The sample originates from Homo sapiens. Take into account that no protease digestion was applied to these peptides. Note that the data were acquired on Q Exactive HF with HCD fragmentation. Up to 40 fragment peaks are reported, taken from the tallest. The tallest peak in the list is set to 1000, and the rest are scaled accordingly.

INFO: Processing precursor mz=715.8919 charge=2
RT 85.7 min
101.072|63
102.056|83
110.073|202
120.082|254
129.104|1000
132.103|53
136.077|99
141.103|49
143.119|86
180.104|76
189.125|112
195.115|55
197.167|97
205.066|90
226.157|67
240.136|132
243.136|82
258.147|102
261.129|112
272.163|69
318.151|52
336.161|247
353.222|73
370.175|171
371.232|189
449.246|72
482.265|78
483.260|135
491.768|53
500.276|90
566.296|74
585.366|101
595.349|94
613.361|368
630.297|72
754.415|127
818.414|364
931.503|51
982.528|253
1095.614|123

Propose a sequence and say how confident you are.
* KEIELPSGQLM(ox)GL - very high

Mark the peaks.
y(1) 132.103
y(2) 189.125
y(3) 336.161
y(4) 449.246
y(8) 818.414
y(9) 931.503
b(2) 258.147
b(3) 371.232
b(4) 500.276
b(5) 613.361
b(9) 982.528
b(9)²⁺ 491.768
b(10) 1095.614
y(3)-CH4SO 272.163
y(3)-H2O 318.151
y(8)-CH4SO 754.415
b(2)-H2O 240.136
b(3)-H2O 353.222
b(4)-H2O 482.265
b(5)-H2O 595.349
a(5) 585.366
M(ox)G internal 205.066
EI internal 243.136
LM(ox) internal 261.129
PSGQ internal 370.175
PSGQL internal 483.260
PSGQLM(ox) internal 630.297
imm. Q 101.072
imm. E 102.056

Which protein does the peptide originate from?
RNA cytidine acetyltransferase (NAT10, Q9H0A0), residues 882 to 894.

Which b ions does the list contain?
b2, b3, b4, b5, b9 and b10.

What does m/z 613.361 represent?
m/z 613.361 corresponds to b(5), i.e. the first 5 residues (KEIEL), charge 1+.